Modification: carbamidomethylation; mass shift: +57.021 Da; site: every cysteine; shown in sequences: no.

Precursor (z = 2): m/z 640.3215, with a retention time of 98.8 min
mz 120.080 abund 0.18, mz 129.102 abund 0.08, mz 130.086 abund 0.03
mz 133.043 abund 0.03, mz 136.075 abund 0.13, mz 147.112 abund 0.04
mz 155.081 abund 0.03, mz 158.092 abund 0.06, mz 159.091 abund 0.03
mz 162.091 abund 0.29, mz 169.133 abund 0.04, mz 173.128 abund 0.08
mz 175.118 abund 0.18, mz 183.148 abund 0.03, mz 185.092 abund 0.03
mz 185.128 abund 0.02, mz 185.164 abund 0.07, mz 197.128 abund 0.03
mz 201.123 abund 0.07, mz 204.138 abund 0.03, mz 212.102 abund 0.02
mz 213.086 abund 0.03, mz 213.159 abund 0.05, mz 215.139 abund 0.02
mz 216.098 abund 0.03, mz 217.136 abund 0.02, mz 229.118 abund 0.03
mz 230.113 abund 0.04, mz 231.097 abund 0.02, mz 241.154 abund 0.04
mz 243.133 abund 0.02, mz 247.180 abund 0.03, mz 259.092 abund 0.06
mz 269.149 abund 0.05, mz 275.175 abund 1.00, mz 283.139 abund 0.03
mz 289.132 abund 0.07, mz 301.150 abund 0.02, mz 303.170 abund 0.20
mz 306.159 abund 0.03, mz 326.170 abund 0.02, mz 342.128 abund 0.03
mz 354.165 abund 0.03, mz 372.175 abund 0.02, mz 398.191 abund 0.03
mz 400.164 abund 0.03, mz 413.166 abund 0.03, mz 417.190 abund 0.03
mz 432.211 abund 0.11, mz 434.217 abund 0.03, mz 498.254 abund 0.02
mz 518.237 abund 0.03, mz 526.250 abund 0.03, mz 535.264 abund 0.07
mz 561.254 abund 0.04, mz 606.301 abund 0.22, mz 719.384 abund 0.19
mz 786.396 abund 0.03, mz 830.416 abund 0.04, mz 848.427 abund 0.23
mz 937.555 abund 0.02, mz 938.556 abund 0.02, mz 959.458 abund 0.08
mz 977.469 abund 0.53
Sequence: [Delta:H(2)C(2)]-YLEEIATQMR (confidence 85%) / another sequence or form (confidence 15%)
Theoretical neutral mass: 1278.6278 Da
Explained intensity: 75%
Backbone bonds with an ion: 8 of 9
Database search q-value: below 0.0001
Protein: ATP-dependent 6-phosphofructokinase, platelet type (PFKP, Q01813)
Location: 487-496
Species: Homo sapiens
Residues whose order the peaks leave open: Y1-L2
Peak assignments: a2+ 275.175, y8+ 977.469, a1+ 162.091, y7+ 848.427, y5+ 606.301, b2+ 303.170, y6+ 719.384, y1+ 175.118, imm. Y 136.075, b3+ 432.211, y8-H2O+ 959.458, y4+ 535.264, y2-NH3+ 289.132, int EE 259.092, y1-NH3+ 158.092, y7-H2O+ 830.416, int TQ 230.113, b4+ 561.254, y2+ 306.159, y3+ 434.217, y4-NH3+ 518.237, int ATQ-H2O 283.139, int LEE-H2O 354.165, y3-NH3+ 417.190, int LE-CO 215.139, int IA 185.128, int TQ-H2O 212.102, int LEE 372.175, int ATQ 301.150, int LE 243.133, int EE-CO 231.097

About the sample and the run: Sample: Homo sapiens. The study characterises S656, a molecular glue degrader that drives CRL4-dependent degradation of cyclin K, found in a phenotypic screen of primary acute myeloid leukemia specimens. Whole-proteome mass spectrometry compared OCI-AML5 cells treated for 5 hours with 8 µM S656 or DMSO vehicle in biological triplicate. Sample details: strain: OCI-AML5; material: cells. The proteins had been digested by trypsin. The spectra come from Q Exactive HF, and fragmentation was by HCD.